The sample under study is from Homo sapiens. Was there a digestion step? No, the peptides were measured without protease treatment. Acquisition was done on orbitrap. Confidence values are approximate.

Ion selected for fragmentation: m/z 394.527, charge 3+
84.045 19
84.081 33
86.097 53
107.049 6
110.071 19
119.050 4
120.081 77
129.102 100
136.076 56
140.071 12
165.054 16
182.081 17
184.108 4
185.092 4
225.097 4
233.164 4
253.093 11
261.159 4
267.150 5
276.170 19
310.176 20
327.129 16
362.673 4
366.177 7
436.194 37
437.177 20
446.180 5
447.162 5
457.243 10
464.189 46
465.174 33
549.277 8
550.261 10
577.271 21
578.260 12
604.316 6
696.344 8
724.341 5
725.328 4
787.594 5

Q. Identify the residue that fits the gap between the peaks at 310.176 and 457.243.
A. They sit 147.067 apart, and that matches phenylalanine (F) (residue mass 147.068).

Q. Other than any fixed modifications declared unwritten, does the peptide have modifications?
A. Yes. Mods: cyclisation to pyroglutamate on the N-terminus.

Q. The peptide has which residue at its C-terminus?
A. Tyrosine (Y).

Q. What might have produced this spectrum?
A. (pyro)-QTDHLFFKY - 99%

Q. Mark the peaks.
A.
  84.045 a1
  84.081 immonium K-NH3
  86.097 immonium L/I
  110.071 immonium H
  120.081 immonium F
  136.076 immonium Y
  182.081 y1
  185.092 a2
  225.097 internal-DH-CO
  233.164 internal-LF-CO
  253.093 internal-DH
  261.159 internal-LF
  276.170 internal-FK
  310.176 y2
  366.177 internal-DHL
  437.177 a4
  447.162 b4-H2O
  457.243 y3
  465.174 b4
  550.261 a5
  578.260 b5
  604.316 y4
  725.328 b6

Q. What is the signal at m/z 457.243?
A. m/z 457.243 is identified as y3, representing the last 3 residues (FKY), charge 1+.